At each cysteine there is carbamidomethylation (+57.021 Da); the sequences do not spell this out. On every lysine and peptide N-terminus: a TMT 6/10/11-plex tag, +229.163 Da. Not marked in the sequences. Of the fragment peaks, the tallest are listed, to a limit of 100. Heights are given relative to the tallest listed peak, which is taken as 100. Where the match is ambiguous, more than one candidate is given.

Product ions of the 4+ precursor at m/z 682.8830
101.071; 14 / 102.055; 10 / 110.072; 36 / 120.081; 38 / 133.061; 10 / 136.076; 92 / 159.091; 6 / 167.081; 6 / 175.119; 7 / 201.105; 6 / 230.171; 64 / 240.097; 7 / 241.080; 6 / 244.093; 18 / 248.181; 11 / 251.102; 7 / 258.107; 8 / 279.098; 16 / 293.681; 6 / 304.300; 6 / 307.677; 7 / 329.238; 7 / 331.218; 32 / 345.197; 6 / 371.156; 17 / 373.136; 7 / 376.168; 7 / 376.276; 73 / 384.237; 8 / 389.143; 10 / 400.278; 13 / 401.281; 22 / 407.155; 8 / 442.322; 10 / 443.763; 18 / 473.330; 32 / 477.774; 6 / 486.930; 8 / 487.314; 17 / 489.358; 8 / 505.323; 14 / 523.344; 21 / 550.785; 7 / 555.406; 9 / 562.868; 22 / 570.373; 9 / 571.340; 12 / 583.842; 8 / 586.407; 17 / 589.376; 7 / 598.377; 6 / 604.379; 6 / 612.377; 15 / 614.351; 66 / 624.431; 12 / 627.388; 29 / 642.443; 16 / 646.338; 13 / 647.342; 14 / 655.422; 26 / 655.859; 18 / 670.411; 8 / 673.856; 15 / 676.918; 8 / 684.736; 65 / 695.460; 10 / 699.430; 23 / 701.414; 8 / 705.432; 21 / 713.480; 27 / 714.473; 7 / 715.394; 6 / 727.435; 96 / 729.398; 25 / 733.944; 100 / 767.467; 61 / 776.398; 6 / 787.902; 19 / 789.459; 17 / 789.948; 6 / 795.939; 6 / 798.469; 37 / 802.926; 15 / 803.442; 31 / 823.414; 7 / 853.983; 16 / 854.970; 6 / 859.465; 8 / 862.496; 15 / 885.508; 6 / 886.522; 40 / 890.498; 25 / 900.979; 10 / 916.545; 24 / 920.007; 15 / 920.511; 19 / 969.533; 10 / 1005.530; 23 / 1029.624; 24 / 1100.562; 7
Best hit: TPWLYDQEGGVEKPFFK
Match confidence: 99%
Formula: C122[13C]12H197N24[15N]3O33 | Calculated mass: 2727.4881 Da | Share of listed intensity explained: 54% | Bond coverage: 15 of 16 | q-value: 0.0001 | Order not fixed by the main ion series: P2-W3
Peak annotations: imm. Q (101.071); imm. E (102.055); imm. F (120.081); imm. Y (136.076); imm. W (159.091); tag ion (230.171); internal QE-H2O (240.097); internal DQ (244.093); internal YD-CO (251.102); internal QE (258.107); internal YD (279.098); b1 (331.218); internal DQE (373.136); y1 (376.276); y4++ (384.237); a2 (400.278); internal YDQ (407.155); y2 (523.344); y5++ (562.868); b3 (614.351); y6++ (627.388); y3 (670.411); y7++ (676.918); y8++ (705.432); b4 (727.435); y9++ (733.944); y4 (767.467); y10-H2O++ (789.459); y10-NH3++ (789.948); y10++ (798.469); y11-NH3++ (853.983); y11++ (862.496); b5 (890.498); y12++ (920.007); y12++ isotope (920.511); b6 (1005.530)

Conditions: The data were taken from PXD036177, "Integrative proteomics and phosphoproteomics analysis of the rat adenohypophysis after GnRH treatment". The analysed material came from Rattus norvegicus. The sample: material: adenohypophysis; multiplexed conditions: negative control and GnRH (gonadorelin) treated. Protein cleavage by trypsin. Fragmentation: HCD; instrument: Q Exactive HF.